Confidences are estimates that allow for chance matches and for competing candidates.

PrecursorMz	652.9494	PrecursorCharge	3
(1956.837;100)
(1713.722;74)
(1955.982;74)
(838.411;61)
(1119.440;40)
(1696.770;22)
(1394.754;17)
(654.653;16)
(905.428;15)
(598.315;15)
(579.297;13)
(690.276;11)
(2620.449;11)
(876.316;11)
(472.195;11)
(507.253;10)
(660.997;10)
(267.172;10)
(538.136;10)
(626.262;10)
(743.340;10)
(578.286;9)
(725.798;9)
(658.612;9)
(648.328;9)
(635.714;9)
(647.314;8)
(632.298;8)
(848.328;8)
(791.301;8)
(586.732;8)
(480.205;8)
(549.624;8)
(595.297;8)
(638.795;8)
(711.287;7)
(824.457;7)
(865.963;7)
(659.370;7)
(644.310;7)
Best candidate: DKPYHC(cam)SAC(cam)PYASSWK
Posterior probability: 90%
Could also be: n/a
Formula: C86H121N23O26S2; Precursor error: -1.6 ppm; Matched intensity: 46%; Bonds covered: 5 of 15; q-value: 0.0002; Observed mass: 1955.826 Da; Order not fixed by the main ion series: D1-K2, P3-A8, P10-Y11, S13-K16
Matched peaks: 480.205 b8²⁺, 507.253 y4, 578.286 y5, 690.276 b11²⁺, 725.798 b12²⁺, 838.411 y7, 1119.440 b9, 1713.722 y14, 1956.837 precursor

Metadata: Species sampled: Adineta vaga. Recorded for this sample: material: whole animal soluble protein extract. Cleavage enzyme: trypsin. Mass spectrometer: timsTOF Pro.